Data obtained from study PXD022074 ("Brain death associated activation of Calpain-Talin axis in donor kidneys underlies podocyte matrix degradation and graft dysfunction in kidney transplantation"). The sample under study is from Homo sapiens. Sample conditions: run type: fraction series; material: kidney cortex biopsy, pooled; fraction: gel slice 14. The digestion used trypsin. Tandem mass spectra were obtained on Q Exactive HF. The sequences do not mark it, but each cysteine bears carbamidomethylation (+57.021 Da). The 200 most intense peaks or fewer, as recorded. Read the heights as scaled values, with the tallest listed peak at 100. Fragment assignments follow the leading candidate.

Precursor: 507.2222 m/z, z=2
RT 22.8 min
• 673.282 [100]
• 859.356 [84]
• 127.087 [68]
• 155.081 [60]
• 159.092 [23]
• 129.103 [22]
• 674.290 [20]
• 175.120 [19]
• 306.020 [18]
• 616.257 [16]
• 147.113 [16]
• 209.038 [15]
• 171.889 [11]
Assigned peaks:
127.09 a2
155.08 b2
159.09 imm(W)
175.12 y1
616.26 y5
673.28 y6
674.29 y6 13C
859.36 y7
Rank 1: GPWGGSHCR (confidence 99%)
Mods: only the fixed ones
Theoretical neutral mass: 1012.4297 Da
Precursor error: +0.1 ppm
Matched intensity: 83%
Cleavages seen: 4 of 8
Source protein: Alanine--glyoxylate aminotransferase 2, mitochondrial (AGXT2, Q9BYV1)
Measured neutral mass: 1012.430 Da